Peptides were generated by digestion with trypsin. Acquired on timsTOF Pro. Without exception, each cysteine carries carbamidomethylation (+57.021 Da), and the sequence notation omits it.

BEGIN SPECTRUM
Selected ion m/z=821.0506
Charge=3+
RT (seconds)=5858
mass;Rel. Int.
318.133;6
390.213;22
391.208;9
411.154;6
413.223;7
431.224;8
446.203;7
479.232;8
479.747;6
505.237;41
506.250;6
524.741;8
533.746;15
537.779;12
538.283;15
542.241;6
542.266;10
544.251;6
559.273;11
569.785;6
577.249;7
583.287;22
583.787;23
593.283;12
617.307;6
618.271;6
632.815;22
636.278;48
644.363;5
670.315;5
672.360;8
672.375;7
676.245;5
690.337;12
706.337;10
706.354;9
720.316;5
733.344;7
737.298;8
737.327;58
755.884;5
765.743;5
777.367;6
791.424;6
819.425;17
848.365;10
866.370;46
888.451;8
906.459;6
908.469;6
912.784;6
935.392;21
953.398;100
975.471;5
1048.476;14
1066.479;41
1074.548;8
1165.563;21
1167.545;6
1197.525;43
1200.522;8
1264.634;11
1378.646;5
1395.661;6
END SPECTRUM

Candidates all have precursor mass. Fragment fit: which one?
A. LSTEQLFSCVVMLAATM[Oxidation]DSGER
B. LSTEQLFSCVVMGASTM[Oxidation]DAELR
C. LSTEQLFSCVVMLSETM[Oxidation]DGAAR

C: LSTEQLFSCVVMLSETM[Oxidation]DGAAR.

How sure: high
Ion assignments: {"y10-H2O^2+": 524.741, "y10^2+": 533.746, "b5-NH3": 542.241, "b5": 559.273, "y6-H2O": 618.271, "y6": 636.278, "a6": 644.363, "b6": 672.360, "y7": 737.327, "b7": 819.425, "y8-H2O": 848.365, "y8": 866.370, "b8-H2O": 888.451, "b8": 906.459, "y9-H2O": 935.392, "y9": 953.398, "b9-H2O": 1048.476, "b10": 1165.563, "y11": 1197.525, "b11": 1264.634, "b12-NH3": 1378.646, "b12": 1395.661}